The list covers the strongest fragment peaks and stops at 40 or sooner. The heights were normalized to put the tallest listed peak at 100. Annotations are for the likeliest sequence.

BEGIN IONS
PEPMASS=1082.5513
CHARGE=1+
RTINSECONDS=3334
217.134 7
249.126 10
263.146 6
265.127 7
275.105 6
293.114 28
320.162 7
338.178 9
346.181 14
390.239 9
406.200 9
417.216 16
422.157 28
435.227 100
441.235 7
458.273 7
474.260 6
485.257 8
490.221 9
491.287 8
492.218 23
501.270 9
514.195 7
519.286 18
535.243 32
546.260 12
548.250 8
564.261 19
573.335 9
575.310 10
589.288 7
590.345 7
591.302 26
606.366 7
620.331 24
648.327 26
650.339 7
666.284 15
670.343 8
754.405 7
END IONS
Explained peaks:
- 320.16: y3-H2O
- 338.18: y3
- 346.18: internal-PFT
- 390.24: b3
- 406.20: internal-LYE
- 417.22: y4-H2O
- 422.16: internal-YEE
- 435.23: y4
- 491.29: a4
- 501.27: b4-H2O
- 519.29: b4
- 535.24: internal-LYEE
- 546.26: y5-H2O
- 564.26: y5
- 620.33: a5
- 648.33: b5
Interpretation: LLYEEPFTA [firm, 99%]
Mods: none; Elemental formula: C52H75N9O16; Calculated mass: 1081.5332 Da; Error: +10.0 ppm; Explained intensity: 59%; Bond coverage: 4 of 8; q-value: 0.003; Protein match: Phosphatidylethanolamine N-methyltransferase (PEMT, Q9UBM1); Residues: 177-185; Neutral mass: 1081.544 Da; Order taken from the database: L1-Y3, F7-A9

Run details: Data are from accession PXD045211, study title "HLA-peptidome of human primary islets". The sample under study is from Homo sapiens. Sample details: material: pancreatic islets; clinical group: non-diabetic donor; treatment: none (untreated); extract: HLA class I-bound peptides (W6/32 immunoprecipitation). Was there a digestion step? No, the peptides were measured without protease treatment. Instrument: timsTOF SCP.